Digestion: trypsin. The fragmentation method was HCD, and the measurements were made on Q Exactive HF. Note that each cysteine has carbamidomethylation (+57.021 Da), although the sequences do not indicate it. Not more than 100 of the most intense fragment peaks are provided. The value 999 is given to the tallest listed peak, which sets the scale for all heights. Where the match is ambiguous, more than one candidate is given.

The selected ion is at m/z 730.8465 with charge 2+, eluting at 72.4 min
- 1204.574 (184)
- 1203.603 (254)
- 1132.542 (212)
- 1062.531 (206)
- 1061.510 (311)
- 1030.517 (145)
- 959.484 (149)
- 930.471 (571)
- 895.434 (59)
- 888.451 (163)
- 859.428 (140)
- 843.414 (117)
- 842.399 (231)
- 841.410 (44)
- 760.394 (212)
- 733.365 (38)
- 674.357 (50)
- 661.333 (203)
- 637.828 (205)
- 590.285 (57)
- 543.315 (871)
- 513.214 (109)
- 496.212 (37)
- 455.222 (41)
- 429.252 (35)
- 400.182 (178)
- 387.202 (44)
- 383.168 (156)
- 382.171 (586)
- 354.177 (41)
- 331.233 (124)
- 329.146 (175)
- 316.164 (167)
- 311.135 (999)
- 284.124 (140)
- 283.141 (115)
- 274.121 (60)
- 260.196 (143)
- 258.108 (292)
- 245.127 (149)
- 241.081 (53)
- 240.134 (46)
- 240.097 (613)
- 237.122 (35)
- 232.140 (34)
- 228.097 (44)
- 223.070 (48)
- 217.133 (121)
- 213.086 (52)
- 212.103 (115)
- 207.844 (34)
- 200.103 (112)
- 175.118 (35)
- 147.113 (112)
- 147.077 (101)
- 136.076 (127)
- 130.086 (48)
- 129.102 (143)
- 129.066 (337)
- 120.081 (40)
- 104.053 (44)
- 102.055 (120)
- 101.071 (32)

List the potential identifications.
EQAAMAQGMPDALK
Estimated confidence: 99%

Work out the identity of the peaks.
m/z 311.135: b3-H2O
m/z 543.315: y5
m/z 240.097: b2-H2O
m/z 382.171: b4-H2O
m/z 930.471: y9
m/z 1061.510: y10
m/z 258.108: b2
m/z 842.399: y8-NH3
m/z 1132.542: y11
m/z 400.182: b4
m/z 329.146: b3
m/z 129.102: y1-H2O
m/z 260.196: y2
m/z 284.124: internal PDA
m/z 859.428: y8
m/z 331.233: y3
m/z 102.055: a1
m/z 147.113: y1
m/z 200.103: internal QA
m/z 513.214: b5-H2O
m/z 274.121: internal AAM
m/z 241.081: b2-NH3
m/z 213.086: internal PD
m/z 674.357: y6
m/z 130.086: y1-NH3
m/z 841.410: y8-H2O
m/z 104.053: imm. M
m/z 101.071: imm. Q

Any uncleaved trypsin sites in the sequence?
It has none.

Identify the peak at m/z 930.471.
The ion observed at m/z 930.471 is y9. It represents the last 9 residues (AQGMPDALK), charge 1+.

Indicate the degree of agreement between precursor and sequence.
From the calculated m/z, 730.8472, an error of -1.0 ppm follows.